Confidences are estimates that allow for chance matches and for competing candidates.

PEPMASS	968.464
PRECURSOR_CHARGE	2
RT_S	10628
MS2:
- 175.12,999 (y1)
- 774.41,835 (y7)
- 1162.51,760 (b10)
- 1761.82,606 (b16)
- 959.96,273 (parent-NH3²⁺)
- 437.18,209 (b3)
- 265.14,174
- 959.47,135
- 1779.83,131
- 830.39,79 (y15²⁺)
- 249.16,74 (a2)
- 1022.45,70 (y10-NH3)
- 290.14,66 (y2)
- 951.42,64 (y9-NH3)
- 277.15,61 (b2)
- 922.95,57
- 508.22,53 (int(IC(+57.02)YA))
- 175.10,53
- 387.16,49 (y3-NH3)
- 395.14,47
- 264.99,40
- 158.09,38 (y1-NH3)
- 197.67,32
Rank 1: YIC(+57.02)YALLAGDASVLNDR, carrying a sodium ion in place of a proton (+21.982 Da) at an undetermined site [tentative]
Measured neutral mass: 1934.913 Da

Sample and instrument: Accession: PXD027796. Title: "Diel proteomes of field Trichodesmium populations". Digestion was done with trypsin. Mass spectrometer: Q Exactive HF.